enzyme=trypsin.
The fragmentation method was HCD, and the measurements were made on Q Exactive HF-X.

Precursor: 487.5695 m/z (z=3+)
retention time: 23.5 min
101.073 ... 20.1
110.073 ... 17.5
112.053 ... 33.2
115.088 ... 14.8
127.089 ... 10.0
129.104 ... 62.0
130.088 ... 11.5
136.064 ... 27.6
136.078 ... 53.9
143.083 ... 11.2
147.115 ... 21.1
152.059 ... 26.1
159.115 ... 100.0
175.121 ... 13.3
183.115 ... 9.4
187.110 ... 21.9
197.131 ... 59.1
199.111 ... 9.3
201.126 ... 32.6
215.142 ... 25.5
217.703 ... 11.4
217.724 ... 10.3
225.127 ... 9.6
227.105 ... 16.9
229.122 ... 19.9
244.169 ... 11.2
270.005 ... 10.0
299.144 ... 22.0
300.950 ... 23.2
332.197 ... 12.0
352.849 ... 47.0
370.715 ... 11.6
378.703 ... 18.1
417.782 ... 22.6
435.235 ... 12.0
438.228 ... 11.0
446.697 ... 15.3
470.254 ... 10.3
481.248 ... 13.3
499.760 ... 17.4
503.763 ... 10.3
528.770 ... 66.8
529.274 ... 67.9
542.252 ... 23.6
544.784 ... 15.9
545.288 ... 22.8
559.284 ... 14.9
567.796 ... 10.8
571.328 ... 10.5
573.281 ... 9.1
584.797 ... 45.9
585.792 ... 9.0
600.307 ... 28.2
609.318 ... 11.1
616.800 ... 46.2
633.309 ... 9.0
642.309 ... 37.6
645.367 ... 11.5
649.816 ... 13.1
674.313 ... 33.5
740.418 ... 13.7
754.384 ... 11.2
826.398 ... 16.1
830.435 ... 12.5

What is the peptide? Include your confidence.
LDSM[Oxidation]EENPRPTR 99%

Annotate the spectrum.
y(1) = 175.121; y(3)++ = 187.110; a(2) = 201.126; b(2) = 229.122; y(6)++ = 370.715; y(7)++ = 435.235; y(8)++ = 499.760; y(9)++ = 573.281; y(10)-CH4SO++ = 584.797; y(10)++ = 616.800; y(11)-CH4SO++ = 642.309; y(11)++ = 674.313; y(6) = 740.418